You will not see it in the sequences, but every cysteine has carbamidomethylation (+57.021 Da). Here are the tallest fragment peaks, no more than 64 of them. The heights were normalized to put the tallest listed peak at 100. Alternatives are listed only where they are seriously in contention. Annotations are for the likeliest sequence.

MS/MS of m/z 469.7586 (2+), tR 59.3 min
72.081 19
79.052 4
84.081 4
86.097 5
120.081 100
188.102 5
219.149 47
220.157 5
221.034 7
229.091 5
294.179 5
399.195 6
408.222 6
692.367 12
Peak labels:
294.18 → y2 +FK
408.22 → y3 +N
692.37 → y6 +GLN
219.15 → a2
229.09 → NN internal
399.20 → GLNN internal
72.08 → Imm-V
84.08 → Imm-K-NH3
86.10 → Imm-L/I
120.08 → Imm-F
Putative peptide: FVGLNNFK, probability 0.90
Modifications: none; Elemental formula: C45H67N11O11; Calculated monoisotopic mass: 937.5022 Da; Matched intensity: 91%; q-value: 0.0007; Order not shown by the fragments: F1-V2, G3-N5, F7-K8

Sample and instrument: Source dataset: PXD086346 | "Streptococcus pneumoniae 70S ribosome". organism=Streptococcus pneumoniae TIGR4. Sample details: strain: TIGR4; material: purified 70S ribosome; genotype: wild type; extract: in-gel trypsin digest, three gel slices. Cleavage enzyme: trypsin. Data were collected on Q Exactive HF.